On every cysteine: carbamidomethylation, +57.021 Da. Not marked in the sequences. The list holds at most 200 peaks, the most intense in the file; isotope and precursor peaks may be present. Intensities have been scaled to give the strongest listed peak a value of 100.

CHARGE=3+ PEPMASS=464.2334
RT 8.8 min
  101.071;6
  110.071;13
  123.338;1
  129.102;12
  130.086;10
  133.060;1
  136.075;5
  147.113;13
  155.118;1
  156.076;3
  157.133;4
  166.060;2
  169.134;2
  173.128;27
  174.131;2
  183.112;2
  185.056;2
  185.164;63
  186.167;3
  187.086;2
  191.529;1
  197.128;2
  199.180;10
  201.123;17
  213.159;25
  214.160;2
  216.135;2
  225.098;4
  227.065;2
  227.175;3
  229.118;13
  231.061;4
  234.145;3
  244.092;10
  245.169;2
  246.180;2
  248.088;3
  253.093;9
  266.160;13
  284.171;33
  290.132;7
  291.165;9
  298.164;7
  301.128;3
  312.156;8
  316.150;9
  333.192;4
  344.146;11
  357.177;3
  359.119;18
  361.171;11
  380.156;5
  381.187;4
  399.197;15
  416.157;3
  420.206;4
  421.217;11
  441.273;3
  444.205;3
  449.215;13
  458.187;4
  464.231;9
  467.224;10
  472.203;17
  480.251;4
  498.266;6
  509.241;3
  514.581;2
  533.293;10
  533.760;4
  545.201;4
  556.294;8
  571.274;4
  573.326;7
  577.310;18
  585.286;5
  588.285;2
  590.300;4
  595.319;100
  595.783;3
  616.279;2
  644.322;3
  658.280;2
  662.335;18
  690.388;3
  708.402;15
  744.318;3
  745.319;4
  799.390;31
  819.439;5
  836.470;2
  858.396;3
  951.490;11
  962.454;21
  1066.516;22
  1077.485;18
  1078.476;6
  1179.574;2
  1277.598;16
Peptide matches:
1. ISLDYHEIEGSK: very high
Theoretical neutral mass: 1389.6776 Da | Share of listed intensity explained: 30% | Backbone bonds with an ion: 11 of 11 | Observed mass: 1389.678 Da
Assigned peaks: 110.071 [Imm-H] | 129.102 [y1-H2O] | 130.086 [y1-NH3] | 136.075 [Imm-Y] | 147.113 [y1] | 173.128 [a2] | 174.131 [a2 iso1] | 183.112 [b2-H2O] | 201.123 [b2] | 216.135 [y2-H2O] | 234.145 [y2] | 291.165 [y3] | 316.150 [internal-SLD] | 416.157 [internal-DYH] | 420.206 [y4] | 464.231 [precursor^3+] | 533.293 [y5] | 545.201 [internal-DYHE] | 595.783 [y10^2+] | 644.322 [y6-H2O] | 662.335 [y6] | 799.390 [y7] | 858.396 [b7] | 962.454 [y8] | 1077.485 [y9] | 1277.598 [y11]

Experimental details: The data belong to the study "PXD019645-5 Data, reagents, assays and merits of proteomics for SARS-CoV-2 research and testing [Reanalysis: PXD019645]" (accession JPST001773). Digestion of the proteins employed trypsin. Instrument used: Orbitrap Fusion Lumos.